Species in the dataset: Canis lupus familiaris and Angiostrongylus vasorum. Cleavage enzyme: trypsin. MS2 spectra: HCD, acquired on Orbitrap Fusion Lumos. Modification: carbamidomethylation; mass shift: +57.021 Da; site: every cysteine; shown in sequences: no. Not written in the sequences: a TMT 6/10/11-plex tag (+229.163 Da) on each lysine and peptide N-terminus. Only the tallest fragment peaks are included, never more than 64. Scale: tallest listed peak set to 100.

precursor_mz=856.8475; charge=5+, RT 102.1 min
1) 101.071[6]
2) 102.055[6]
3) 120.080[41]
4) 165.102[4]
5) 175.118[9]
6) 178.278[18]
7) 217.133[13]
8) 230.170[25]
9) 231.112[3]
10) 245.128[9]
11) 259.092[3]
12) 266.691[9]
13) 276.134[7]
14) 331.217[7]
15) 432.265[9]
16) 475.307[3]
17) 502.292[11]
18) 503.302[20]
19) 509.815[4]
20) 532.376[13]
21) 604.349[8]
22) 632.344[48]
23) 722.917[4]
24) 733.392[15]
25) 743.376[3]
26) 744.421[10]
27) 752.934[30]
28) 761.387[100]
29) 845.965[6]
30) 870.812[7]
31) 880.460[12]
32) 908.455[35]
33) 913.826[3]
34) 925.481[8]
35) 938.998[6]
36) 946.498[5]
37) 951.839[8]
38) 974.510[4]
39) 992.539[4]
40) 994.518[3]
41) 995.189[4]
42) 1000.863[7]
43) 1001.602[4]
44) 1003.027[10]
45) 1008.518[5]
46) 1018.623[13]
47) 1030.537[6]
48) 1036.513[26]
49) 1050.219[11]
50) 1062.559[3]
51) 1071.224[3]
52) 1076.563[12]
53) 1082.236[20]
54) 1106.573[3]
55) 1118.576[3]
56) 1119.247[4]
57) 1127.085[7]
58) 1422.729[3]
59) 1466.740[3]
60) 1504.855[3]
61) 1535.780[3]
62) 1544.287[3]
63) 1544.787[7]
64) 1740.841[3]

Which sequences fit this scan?
TTAEEFQPFFNEKTFGAGEADCGLRPLFEKR [very strong]

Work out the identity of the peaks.
- 101.071: imm Q
- 102.055: imm E
- 120.080: imm F
- 175.118: y1
- 217.133: internal PF-CO
- 230.170: intact tag
- 245.128: internal PF
- 259.092: internal EE
- 266.691: y2++
- 276.134: internal FQ
- 331.217: b1
- 432.265: b2
- 475.307: a3
- 502.292: y10+++
- 503.302: b3
- 509.815: y6++
- 532.376: y2
- 604.349: a4
- 632.344: b4
- 733.392: a5
- 743.376: b5-H2O
- 744.421: y10-NH3++
- 752.934: y10++
- 761.387: b5
- 845.965: y12++
- 870.812: y19+++
- 880.460: a6
- 908.455: b6
- 913.826: y20+++
- 938.998: y14++
- 951.839: y21+++
- 974.510: y15++
- 992.539: internal PFFNEK
- 994.518: y16-NH3++
- 1000.863: y22+++
- 1001.602: y6-NH3
- 1003.027: y16++
- 1008.518: a7
- 1018.623: y6
- 1036.513: b7
- 1076.563: y17++
- 1082.236: y24+++
- 1118.576: y18-NH3++
- 1127.085: y18++
- 1504.855: y10

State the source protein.
Prothrombin (F2, A0A8C0SEK6, Canis lupus), residues 314 to 344.

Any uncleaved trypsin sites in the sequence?
2 skipped, after K13 and K30.

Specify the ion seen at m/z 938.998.
m/z 938.998 represents y14++, namely the last 14 residues (GEADCGLRPLFEKR), charge 2+.

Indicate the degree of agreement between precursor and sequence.
Computed m/z 856.8469, giving +0.7 ppm error.